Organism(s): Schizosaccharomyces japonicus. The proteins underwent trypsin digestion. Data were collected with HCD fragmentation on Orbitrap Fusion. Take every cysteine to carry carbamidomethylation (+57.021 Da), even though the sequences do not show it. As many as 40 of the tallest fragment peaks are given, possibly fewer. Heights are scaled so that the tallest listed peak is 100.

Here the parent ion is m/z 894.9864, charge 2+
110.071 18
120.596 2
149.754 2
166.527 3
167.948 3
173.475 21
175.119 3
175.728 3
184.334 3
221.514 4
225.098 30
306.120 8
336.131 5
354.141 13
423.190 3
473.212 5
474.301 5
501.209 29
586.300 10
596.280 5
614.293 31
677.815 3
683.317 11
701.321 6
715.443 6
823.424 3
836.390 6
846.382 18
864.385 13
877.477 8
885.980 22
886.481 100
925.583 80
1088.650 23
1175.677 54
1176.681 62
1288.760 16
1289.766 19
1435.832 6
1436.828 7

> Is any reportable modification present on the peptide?
No reportable modification.

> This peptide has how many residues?
It contains 15 residues.

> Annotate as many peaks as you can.
110.071 -> imm. H | 175.119 -> y1 | 225.098 -> b2 | 336.131 -> b3-H2O | 354.141 -> b3 | 473.212 -> a4 | 474.301 -> y4 | 501.209 -> b4 | 586.300 -> a5 | 596.280 -> b5-H2O | 614.293 -> b5 | 683.317 -> b6-H2O | 701.321 -> b6 | 715.443 -> y6 | 836.390 -> a7 | 846.382 -> b7-H2O | 864.385 -> b7 | 885.980 -> p-H2O^2 | 886.481 -> p-NH3^2 | 925.583 -> y8 | 1088.650 -> y9 | 1175.677 -> y10 | 1176.681 -> y10+i | 1288.760 -> y11 | 1289.766 -> y11+i | 1435.832 -> y12 | 1436.828 -> y12+i

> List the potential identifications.
1. HSEFISYPIQLVVTR 99%